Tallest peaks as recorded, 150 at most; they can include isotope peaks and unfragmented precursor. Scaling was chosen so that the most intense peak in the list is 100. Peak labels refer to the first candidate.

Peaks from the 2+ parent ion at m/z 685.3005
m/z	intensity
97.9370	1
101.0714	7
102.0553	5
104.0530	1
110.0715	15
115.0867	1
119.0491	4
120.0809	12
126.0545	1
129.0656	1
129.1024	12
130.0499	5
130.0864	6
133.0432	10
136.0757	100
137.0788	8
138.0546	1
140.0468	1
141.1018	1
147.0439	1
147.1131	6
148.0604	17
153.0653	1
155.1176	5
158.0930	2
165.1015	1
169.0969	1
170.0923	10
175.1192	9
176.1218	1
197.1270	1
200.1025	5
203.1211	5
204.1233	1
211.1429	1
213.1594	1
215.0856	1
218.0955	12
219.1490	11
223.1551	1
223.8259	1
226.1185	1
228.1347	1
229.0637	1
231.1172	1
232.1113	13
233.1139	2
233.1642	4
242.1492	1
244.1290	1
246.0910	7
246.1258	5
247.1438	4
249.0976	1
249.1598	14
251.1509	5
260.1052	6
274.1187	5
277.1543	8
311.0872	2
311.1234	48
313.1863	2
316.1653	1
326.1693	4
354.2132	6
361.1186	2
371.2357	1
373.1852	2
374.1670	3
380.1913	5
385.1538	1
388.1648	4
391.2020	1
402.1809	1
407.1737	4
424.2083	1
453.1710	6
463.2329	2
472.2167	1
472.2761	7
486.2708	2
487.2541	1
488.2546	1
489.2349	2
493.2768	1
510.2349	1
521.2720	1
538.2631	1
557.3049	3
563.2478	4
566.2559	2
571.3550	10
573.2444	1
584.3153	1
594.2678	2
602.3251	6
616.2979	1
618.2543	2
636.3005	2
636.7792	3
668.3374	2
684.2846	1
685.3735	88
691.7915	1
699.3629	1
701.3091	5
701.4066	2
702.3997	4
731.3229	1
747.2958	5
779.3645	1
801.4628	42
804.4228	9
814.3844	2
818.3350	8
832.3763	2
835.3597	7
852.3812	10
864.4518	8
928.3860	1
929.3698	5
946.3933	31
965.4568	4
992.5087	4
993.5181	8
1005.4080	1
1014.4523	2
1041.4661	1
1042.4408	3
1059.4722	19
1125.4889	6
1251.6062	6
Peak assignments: 148.0604 y1+ +E | 311.1234 y2+ +Y | 424.2083 y3+ +L | 246.0910 b2+ +NM | 361.1186 b3+ +D | 618.2543 b5+ +KE | 747.2958 b6+ +E | 818.3350 b7+ +A | 946.3933 b8+ +Q | 1059.4722 b9+ +L | 130.0499 y1-H2O+ | 229.0637 b2-NH3+ | 928.3860 b8-H2O+ | 929.3698 b8-NH3+ | 1041.4661 b9-H2O+ | 218.0955 a2+ | 313.1863 internal AQL | 101.0714 imm Q | 102.0553 imm E | 104.0530 imm M | 136.0757 imm Y | 137.0788 imm Y iso1
Best hit: NMDKEEAQLYE [very high, 99%]
Modifications: none
Formula: C57H88N14O23S
Mass error: -0.2 ppm
Explained intensity: 36%
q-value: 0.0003
Observed mass: 1368.586 Da
Order not fixed by the main ion series: N1-M2, K4-E5

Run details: Organism(s): Nematostella vectensis. Proteolysis was carried out with trypsin. MS/MS acquired on Q Exactive. The peak lists were processed by MaxQuant, which moves fragments of known charge to their 1+ m/z.